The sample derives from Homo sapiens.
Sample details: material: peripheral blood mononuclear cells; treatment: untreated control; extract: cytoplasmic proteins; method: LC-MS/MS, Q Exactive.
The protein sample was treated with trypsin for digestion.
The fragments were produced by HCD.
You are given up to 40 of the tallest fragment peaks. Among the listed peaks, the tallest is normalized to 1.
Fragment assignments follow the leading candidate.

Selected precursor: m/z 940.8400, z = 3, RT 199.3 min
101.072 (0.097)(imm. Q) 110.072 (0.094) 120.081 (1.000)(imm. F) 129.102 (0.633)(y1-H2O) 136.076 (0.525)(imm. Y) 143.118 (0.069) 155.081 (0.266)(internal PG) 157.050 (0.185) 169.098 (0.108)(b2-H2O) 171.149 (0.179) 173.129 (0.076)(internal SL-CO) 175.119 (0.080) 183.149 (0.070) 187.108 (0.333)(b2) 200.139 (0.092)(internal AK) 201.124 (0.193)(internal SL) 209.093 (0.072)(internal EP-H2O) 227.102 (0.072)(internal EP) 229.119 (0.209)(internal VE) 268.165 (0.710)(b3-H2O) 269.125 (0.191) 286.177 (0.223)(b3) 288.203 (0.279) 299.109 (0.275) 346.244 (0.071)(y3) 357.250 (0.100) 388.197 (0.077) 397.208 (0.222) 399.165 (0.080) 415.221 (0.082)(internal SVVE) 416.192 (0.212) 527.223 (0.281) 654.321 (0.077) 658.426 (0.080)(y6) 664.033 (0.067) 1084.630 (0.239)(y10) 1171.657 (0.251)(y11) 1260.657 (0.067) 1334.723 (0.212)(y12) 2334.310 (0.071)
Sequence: VSVVEPGN(+0.98)FIAATSLYSPESIQAIAKK
Estimated confidence: fairly high, 85%
Intensity explained: 67%
Bonds covered: 7 of 26
Protein match: D-beta-hydroxybutyrate dehydrogenase, mitochondrial (BDH1, Q02338)
Protein positions: 233-259
Taxon: Homo sapiens